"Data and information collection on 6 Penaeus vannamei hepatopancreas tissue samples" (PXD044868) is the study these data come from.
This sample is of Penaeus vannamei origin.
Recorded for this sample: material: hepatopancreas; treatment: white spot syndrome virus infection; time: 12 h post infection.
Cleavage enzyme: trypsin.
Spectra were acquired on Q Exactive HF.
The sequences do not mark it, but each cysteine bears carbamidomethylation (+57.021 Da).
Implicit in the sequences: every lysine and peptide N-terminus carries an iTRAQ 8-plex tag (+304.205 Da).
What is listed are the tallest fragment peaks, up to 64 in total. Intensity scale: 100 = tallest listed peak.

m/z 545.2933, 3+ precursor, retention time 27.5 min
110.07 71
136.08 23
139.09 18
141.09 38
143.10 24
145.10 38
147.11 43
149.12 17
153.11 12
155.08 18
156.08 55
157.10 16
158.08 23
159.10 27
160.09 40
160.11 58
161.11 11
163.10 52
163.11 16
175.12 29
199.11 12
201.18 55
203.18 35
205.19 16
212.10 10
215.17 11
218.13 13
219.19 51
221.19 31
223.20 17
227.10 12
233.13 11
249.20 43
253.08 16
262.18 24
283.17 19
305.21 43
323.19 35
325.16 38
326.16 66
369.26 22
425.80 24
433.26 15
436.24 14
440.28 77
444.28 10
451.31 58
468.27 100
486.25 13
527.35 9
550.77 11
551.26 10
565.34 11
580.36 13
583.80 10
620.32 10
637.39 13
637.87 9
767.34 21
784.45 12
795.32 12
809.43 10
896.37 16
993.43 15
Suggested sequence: YPPYNDEK
How sure: high
PTMs: only the fixed ones; Elemental formula: C61[13C]14H112N16[15N]2O22; Theoretical neutral mass: 1632.8609 Da; Matched intensity: 18%; Backbone bonds with an ion: 5 of 7; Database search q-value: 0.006; Protein match: Putative fatty aldehyde dehydrogenase-like (C7M84_006537, A0A423TET4); Position in protein: 366-373; Observed mass: 1632.858 Da; Order taken from the database: P3-Y4, N5-D6
Marked peaks: imm(Y) (136.08) | a1 (440.28) | y1 (451.31) | b1 (468.27) | b2 (565.34) | y2 (580.36) | y7 2+ (583.80) | y4 (809.43)